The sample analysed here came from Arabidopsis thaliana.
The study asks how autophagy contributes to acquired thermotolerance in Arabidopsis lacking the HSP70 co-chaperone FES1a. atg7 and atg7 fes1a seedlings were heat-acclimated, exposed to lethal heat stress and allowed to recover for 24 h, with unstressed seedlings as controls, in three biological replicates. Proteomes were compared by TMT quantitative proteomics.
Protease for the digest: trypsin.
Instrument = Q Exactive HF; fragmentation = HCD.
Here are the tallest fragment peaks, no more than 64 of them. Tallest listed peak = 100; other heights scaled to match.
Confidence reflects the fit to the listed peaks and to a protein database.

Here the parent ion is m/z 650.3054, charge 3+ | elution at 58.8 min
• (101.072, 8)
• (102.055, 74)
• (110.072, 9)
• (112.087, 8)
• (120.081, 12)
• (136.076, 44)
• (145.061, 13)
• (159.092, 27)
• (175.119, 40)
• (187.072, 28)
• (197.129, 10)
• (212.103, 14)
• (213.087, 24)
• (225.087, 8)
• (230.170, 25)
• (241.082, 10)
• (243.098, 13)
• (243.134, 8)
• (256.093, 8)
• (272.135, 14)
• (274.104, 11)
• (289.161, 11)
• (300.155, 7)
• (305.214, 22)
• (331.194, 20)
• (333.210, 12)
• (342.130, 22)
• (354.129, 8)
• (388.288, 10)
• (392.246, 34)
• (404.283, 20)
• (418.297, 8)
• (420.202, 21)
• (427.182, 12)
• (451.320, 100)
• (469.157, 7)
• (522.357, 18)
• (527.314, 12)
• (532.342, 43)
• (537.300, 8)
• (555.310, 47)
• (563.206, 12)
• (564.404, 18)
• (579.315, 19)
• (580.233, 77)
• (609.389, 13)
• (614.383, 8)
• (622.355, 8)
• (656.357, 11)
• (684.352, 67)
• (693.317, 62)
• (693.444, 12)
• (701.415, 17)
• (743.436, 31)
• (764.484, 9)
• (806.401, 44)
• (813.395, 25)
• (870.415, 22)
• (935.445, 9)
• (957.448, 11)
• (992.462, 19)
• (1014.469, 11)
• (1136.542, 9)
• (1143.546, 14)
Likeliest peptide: (tmtpro)-SYEEGSGELLC(cam)MNR, 99%
Chemical formula: C74[13C]7H130N20[15N]2O29S2 | Backbone bonds with an ion: 13 of 13 | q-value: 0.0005 | Observed mass: 1947.894 Da | Order not fixed by the main ion series: none
Fragment assignments: {"175.119": "y1", "289.161": "y2", "420.202": "y3", "580.233": "y4", "693.317": "y5", "806.401": "y6", "935.445": "y7", "992.462": "y8", "392.246": "b1", "555.310": "b2", "684.352": "b3", "813.395": "b4", "870.415": "b5", "957.448": "b6", "1014.469": "b7", "272.135": "y2-NH3", "563.206": "y4-NH3", "537.300": "b2-H2O", "527.314": "a2", "656.357": "a3", "145.061": "GS internal", "187.072": "EG internal", "243.134": "EL internal", "256.093": "EGS-H2O internal", "274.104": "EGS internal", "300.155": "GEL internal", "102.055": "Imm-E", "112.087": "Imm-R-NH3", "136.076": "Imm-Y", "305.214": "intact tag"}